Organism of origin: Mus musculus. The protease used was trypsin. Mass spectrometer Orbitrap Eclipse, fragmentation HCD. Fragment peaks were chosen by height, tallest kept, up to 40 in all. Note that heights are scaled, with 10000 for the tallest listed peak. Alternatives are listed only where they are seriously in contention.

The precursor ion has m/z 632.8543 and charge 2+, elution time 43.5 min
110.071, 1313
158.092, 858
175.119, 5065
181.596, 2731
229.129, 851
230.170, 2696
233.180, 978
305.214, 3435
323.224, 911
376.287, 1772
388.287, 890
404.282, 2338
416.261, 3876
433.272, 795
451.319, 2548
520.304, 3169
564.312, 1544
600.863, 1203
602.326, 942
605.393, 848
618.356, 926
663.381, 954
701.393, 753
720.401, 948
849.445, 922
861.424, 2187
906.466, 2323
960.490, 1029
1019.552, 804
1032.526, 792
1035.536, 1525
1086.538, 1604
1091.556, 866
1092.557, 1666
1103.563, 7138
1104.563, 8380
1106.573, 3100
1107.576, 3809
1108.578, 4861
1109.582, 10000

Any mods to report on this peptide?
Yes. Present: a TMTpro tag on the N-terminus and carbamidomethylation on C2.

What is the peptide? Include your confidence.
[TMTpro]-VC[Carbamidomethyl]VGEGLAR (near certain, 99%)

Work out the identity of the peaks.
y1 175.12, y4 416.26, y6 602.33, y7 701.39, y8 861.42, b1 404.28, b2 564.31, b3 663.38, b4 720.40, b5 849.45, b6 906.47, b7 1019.55, y1-NH3 158.09, y2-NH3 229.13, a1 376.29, intact tag 305.21

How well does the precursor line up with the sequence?
Theoretical m/z 632.8538; mass error +0.8 ppm.

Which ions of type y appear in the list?
y1, y4, y6, y7 and y8.

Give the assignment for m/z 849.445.
m/z 849.445, ion b5, the first 5 residues (VCVGE), charge 1+.

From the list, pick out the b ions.
b1, b2, b3, b4, b5, b6 and b7.